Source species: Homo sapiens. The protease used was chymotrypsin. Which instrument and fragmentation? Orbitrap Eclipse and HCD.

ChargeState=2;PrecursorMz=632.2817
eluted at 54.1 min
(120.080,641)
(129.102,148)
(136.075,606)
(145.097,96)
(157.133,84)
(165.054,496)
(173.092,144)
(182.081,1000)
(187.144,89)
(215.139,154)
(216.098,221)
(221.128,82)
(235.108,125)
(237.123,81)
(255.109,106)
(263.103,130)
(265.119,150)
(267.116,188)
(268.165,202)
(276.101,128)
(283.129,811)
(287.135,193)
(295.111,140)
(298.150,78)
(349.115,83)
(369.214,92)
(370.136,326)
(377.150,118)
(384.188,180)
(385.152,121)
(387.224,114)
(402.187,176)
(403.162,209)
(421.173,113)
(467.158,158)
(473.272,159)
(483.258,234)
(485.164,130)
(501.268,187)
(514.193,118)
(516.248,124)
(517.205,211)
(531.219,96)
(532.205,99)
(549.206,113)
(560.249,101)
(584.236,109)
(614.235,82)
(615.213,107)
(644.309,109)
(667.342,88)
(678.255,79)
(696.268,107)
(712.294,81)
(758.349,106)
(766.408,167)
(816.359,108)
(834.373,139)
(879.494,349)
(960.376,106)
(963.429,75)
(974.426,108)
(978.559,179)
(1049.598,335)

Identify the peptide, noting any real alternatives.
1. ATITM[Oxidation]QDGFTY 99%

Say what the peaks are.
182.081  y1
283.129  y2
173.092  b2
387.224  b4
834.373  b8
265.119  y2-H2O
584.236  y5-H2O
712.294  y6-H2O
960.376  y8-H2O
268.165  b3-H2O
369.214  b4-H2O
516.248  b5-H2O
644.309  b6-H2O
816.359  b8-H2O
963.429  b9-H2O
145.097  a2
377.150  TM[Oxidation]Q internal
421.173  DGFT internal
120.080  immonium F
136.075  immonium Y

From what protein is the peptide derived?
Myelin and lymphocyte protein (MAL, P21145), residues 109 to 119.

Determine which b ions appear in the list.
b2, b4 and b8.

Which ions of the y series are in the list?
y1 and y2.